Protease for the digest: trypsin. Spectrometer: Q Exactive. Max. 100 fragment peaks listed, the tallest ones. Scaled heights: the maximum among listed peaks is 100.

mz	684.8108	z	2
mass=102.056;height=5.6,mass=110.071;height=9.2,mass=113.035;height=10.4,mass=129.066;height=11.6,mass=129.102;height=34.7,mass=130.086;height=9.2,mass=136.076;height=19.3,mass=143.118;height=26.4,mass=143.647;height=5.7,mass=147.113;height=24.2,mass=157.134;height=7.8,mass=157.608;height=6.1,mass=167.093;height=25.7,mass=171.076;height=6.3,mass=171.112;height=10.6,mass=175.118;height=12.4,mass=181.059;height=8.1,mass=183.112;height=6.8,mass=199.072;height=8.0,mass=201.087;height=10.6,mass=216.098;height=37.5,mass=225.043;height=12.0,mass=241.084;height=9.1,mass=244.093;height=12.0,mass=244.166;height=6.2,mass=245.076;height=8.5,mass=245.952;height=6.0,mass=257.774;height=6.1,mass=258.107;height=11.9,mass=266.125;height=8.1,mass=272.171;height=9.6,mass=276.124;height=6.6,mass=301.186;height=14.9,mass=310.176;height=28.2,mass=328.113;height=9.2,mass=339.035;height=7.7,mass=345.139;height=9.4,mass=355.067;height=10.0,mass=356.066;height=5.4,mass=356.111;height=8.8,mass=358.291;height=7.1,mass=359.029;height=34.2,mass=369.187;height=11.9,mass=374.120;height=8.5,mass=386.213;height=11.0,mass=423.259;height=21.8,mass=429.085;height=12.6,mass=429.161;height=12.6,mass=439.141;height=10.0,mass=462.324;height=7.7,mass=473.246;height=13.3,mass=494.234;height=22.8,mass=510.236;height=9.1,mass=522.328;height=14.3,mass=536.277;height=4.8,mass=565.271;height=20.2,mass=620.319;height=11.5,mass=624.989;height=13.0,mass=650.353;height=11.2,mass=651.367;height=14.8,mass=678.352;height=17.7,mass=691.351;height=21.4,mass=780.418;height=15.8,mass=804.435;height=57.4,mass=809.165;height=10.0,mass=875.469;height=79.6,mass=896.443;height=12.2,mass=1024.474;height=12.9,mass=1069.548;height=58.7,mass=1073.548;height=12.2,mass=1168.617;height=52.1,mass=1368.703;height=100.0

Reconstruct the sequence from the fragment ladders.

Precursor: m/z 684.8108; charge: 2+; neutral mass: 1367.607 Da.

The y ions, taken from the C-terminus, build up from water plus a proton (19.018):
y1 147.113: +128.095 = K
y2 310.176: +163.063 = Y
y3 423.259: +113.083 = L/I
y4 522.328: +99.069 = V
y5 651.367: +129.039 = E
y6 780.418: +129.051 = E
y8 1024.474: +244.056 = possibly D + E
Intact peptide (MH+) less the final y ion: 344.14 = unidentified residues

The b ions, taken from the N-terminus, build up from a proton (1.007):
b2 216.098: +215.091 = possibly N + T, or Q + S
b3 345.139: +129.041 = E

Reading, N- to C-terminus: {215.091}E{244.056}EEVLYK (unresolved stretches are given as masses). I and L are not distinguished.

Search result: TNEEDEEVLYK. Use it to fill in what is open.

- TN: calculated 215.091, observed 215.091
- ED: calculated 244.070, observed 244.056
Whole peptide: calculated 1367.609 Da, measured 1367.607.

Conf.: 99%
Matched peaks: imm E = 102.056, y1-H2O+ = 129.102, y1-NH3+ = 130.086, imm Y = 136.076, y1+ = 147.113, b2-NH3+ = 199.072, b2+ = 216.098, y2+ = 310.176, b3-NH3+ = 328.113, b3+ = 345.139, y3+ = 423.259, y4+ = 522.328, y5+ = 651.367, y6+ = 780.418, y8+ = 1024.474